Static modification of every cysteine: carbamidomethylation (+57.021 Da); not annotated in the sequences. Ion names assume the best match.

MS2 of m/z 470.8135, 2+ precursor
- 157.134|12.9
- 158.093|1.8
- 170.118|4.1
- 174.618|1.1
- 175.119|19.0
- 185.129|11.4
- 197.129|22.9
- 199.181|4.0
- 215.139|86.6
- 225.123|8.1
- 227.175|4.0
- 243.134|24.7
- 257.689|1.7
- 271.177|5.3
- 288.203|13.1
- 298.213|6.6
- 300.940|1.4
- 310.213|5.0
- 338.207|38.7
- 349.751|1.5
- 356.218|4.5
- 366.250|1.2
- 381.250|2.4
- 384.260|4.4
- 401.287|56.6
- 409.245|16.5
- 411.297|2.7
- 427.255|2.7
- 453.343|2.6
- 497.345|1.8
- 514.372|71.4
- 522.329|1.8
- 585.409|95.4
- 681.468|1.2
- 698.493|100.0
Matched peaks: 175.119 (y1 +R), 288.203 (y2 +L), 401.287 (y3 +L), 514.372 (y4 +I), 257.689 (y4(2+)), 585.409 (y5 +A), 698.493 (y6 +L), 349.751 (y6(2+)), 243.134 (b2 +EI), 356.218 (b3 +L), 427.255 (b4 +A), 158.093 (y1-NH3), 271.177 (y2-NH3), 384.260 (y3-NH3), 497.345 (y4-NH3), 681.468 (y6-NH3), 225.123 (b2-H2O), 338.207 (b3-H2O), 409.245 (b4-H2O), 522.329 (b5-H2O), 215.139 (a2), 157.134 (internal LA-CO), 185.129 (internal LA), 199.181 (internal IL-CO), 227.175 (internal IL), 298.213 (internal ILA), 411.297 (internal ILAI)
Putative IDs:
* EILAILLR - almost certain, 99%
PTMs: none; Monoisotopic mass: 939.6117 Da; Matched intensity: 94%; Backbone bonds with an ion: 6 of 7; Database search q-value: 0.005; Measured neutral mass: 939.612 Da; Stretches of unproven order: E1-I2

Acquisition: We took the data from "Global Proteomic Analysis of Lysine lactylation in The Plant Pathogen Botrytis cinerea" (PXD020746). Experimental condition: organism: Botrytis cinerea; strain: B05.10; material: mycelium; genotype: wild type; medium: YEPD; extract: anti-lactyllysine enriched tryptic peptides. The digestion used trypsin. Run on Q Exactive HF, fragmented with HCD.